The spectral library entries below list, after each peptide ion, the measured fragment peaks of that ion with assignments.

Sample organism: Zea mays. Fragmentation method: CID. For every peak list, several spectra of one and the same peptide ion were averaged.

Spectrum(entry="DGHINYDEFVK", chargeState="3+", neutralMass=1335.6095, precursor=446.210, moz=[310.110, 352.684, 359.258, 392.142, 393.242, 395.198, 435.265, 436.228, 492.208, 495.253, 504.267, 509.240, 520.207, 522.285, 532.270, 537.233, 540.251, 561.334, 607.308, 619.305, 632.371, 633.374, 637.310, 647.307, 656.390, 664.340, 680.434, 689.388, 700.298, 704.365, 721.358, 733.346, 746.413, 798.293, 815.322, 944.353], height=[399, 160, 64, 219, 217, 109, 126, 116, 141, 69, 182, 95, 107, 448, 58, 544, 96, 154, 511, 99, 46, 105, 614, 98, 142, 86, 93, 394, 249, 237, 119, 36, 1000, 341, 62, 83], ion=["b3", "", "", "internal DEF", "y3", "", "", "", "", "", "y4-H2O", "a5", "b5-NH3", "y4", "", "b5", "", "", "", "y5-H2O", "", "", "y5", "", "", "", "", "", "b6", "", "", "", "", "b7-NH3", "b7", "b8"])
Probability correct: 99%

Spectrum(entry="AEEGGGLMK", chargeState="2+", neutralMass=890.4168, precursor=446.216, moz=[278.149, 285.148, 301.111, 330.120, 368.184, 379.661, 386.196, 388.668, 391.230, 412.140, 414.190, 423.177, 428.661, 432.185, 453.209, 469.232, 498.212, 500.209, 501.180, 505.271, 507.210, 517.232, 525.221, 539.199, 548.276, 562.292, 564.237, 592.267, 620.258, 621.261, 637.259, 639.267, 656.298, 671.333, 673.322, 682.322, 691.333, 740.315, 763.323, 786.347, 802.371, 803.364, 820.372], height=[56, 41, 31, 17, 72, 42, 64, 33, 55, 52, 98, 18, 65, 34, 22, 46, 20, 18, 17, 178, 20, 44, 38, 12, 12, 601, 24, 13, 39, 98, 44, 60, 20, 18, 247, 23, 1000, 20, 21, 15, 100, 39, 190], ion=["y2", "internal GGGL", "internal EGGG", "b3", "", "", "", "", "y3", "", "", "", "", "", "", "", "", "", "b6", "y5", "", "", "", "", "", "y6", "", "", "", "", "", "", "", "", "y7-H2O", "", "y7", "", "", "", "", "", "y8"])
Probability correct: 99%

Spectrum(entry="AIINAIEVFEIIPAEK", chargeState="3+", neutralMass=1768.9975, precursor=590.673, moz=[444.239, 456.249, 483.284, 527.276, 557.319, 596.369, 612.325, 670.403, 708.387, 711.398, 725.408, 782.428, 799.446, 807.455, 824.482, 946.513, 971.542, 1045.580, 1174.628], height=[1000, 209, 383, 116, 516, 178, 140, 573, 185, 163, 361, 194, 708, 115, 250, 301, 103, 117, 93], ion=["y4", "", "b5", "", "y5", "b6", "", "y6", "b7-NH3", "", "b7", "", "y7", "b8-NH3", "b8", "y8", "b9", "y9", "y10"])
Probability correct: 99%

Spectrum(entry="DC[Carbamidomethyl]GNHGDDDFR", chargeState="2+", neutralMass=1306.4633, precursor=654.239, moz=[192.337, 322.181, 326.129, 353.155, 425.132, 428.029, 437.213, 447.126, 473.227, 477.682, 506.933, 516.709, 556.195, 565.701, 588.210, 588.968, 589.255, 594.729, 602.209, 623.174, 624.321, 636.140, 638.733, 641.195, 645.220, 645.724, 647.687, 652.244, 656.591, 671.290, 719.324, 724.285, 724.950, 725.277, 726.289, 733.214, 773.201, 783.377, 828.333, 830.351, 836.905, 854.385, 871.416, 888.437, 892.377, 941.348, 969.234, 986.272, 1002.431, 1015.365, 1032.403, 1080.442, 1100.547, 1164.276, 1430.448], height=[26, 607, 252, 120, 381, 552, 337, 293, 196, 417, 26, 537, 267, 334, 405, 328, 82, 593, 437, 276, 238, 191, 378, 273, 402, 1000, 76, 196, 138, 26, 258, 417, 305, 85, 367, 290, 164, 284, 205, 123, 26, 314, 214, 361, 223, 132, 317, 877, 305, 26, 191, 264, 26, 411, 26], ion=["", "y2", "", "", "internal HGDD", "", "y3", "b4", "", "", "", "y9^2", "", "", "y10-NH3^2", "", "", "", "", "b6-H2O", "", "", "", "b6", "parent-H2O^2", "parent-NH3^2", "", "", "", "", "", "y6", "", "y6 isotope", "", "", "", "", "", "", "", "", "", "", "", "", "b9-NH3", "b9", "", "y9-NH3", "y9", "", "", "", ""])
Probability correct: 99%

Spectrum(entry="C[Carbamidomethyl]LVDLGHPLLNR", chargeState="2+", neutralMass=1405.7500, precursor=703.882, moz=[201.122, 246.123, 274.117, 289.155, 373.182, 375.216, 402.238, 411.214, 423.202, 443.226, 460.267, 488.208, 490.215, 494.264, 502.224, 510.285, 515.324, 517.784, 567.315, 570.352, 573.298, 596.346, 601.297, 612.374, 623.854, 624.355, 630.313, 648.347, 658.313, 658.368, 686.353, 689.404, 694.864, 695.360, 696.351, 719.378, 749.362, 749.427, 750.341, 767.378, 795.369, 806.453, 852.379, 892.425, 902.511, 919.534, 937.441, 964.466, 1005.504, 1016.550, 1017.537, 1024.473, 1034.559, 1116.605, 1119.600, 1133.628, 1137.566, 1144.608, 1233.629], height=[38, 299, 142, 31, 130, 48, 57, 32, 21, 33, 50, 356, 66, 48, 58, 53, 88, 81, 234, 24, 61, 36, 64, 1000, 34, 38, 34, 38, 76, 34, 41, 22, 82, 258, 96, 10, 19, 325, 25, 247, 345, 797, 21, 50, 29, 287, 47, 22, 53, 18, 35, 63, 521, 32, 42, 363, 57, 17, 31], ion=["", "a2", "b2", "y2", "b3", "y6^2", "y3", "", "", "", "y8^2", "b4", "", "", "", "", "y4", "y9^2", "y10^2", "", "a5", "", "b5", "y5", "y11^2", "y11^2 isotope", "a6", "", "b6", "", "", "", "parent-H2O^2", "parent-NH3^2", "", "", "", "y6", "", "a7", "b7", "y7", "", "b8", "y8-NH3", "y8", "", "", "b9", "y9-H2O", "y9-NH3", "", "y9", "y10-NH3", "", "y10", "", "", ""])
Probability correct: 99%